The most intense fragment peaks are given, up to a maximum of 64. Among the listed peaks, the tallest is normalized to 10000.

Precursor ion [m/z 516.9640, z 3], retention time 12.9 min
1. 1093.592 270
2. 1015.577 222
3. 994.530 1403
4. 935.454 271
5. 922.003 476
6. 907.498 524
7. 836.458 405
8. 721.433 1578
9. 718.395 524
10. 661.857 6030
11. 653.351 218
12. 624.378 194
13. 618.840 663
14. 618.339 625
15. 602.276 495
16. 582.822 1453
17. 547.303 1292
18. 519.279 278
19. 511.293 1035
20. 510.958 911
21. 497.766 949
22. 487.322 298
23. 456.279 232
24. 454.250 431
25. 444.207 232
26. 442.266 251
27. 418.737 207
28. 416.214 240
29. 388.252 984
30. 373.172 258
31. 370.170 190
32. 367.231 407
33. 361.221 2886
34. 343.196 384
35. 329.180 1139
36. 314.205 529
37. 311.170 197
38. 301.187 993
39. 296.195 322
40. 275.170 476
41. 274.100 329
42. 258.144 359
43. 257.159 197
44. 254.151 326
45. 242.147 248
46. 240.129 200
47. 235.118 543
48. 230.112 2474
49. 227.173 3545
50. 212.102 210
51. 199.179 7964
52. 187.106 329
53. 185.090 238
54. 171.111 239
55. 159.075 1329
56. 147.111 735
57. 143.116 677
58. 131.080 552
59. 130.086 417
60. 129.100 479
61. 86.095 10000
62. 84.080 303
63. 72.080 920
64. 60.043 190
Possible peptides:
#1 LLSAAVSADPHVIQK 99%
Mods: none | Chemical formula: C69H117N19O21 | Monoisotopic mass: 1547.8671 Da | Bond coverage: 14 of 14 | Measured neutral mass: 1547.870 Da
Matched peaks: 72.08: imm. V | 84.08: imm. K-NH3 | 86.10: imm. L/I | 129.10: y1-H2O | 130.09: y1-NH3 | 131.08: internal SA-CO | 143.12: internal AV-CO | 147.11: y1 | 159.08: internal SA | 171.11: internal AV | 187.11: internal VS | 199.18: a2 | 212.10: internal SAA-H2O | 227.17: b2 | 230.11: internal SAA | 235.12: internal PH | 242.15: internal IQ | 257.16: y2-H2O | 258.14: y2-NH3 | 274.10: internal SAD | 275.17: y2 | 296.20: b3-H2O | 314.21: b3 | 329.18: internal SAAV | 343.20: internal LSAA | 361.22: y6 2+ | 367.23: b4-H2O | 373.17: internal VSAD | 388.25: y3 | 418.74: y7 2+ | 454.25: y8 2+ | 456.28: b5 | 487.32: y4 | 497.77: y9 2+ | 510.96: parent-H2O 3+ | 511.29: parent-NH3 3+ | 547.30: y10 2+ | 582.82: y11 2+ | 618.34: y12 2+ | 618.84: y12 2+ M+1 | 624.38: y5 | 653.35: y13-NH3 2+ | 661.86: y13 2+ | 718.40: y14 2+ | 721.43: y6 | 836.46: y7 | 907.50: y8 | 994.53: y9 | 1093.59: y10

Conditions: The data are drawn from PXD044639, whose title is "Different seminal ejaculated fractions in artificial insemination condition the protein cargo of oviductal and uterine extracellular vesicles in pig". Species sampled: Sus scrofa domesticus. Conditions of this sample: strain: Large White x Landrace crossbred sows; time: day 6 after onset of estrus or insemination; method: Agilent 6550 Q-TOF, reversed-phase C18, positive ESI, auto MS/MS. Enzyme used for proteolysis: trypsin. The spectra were recorded with CID fragmentation.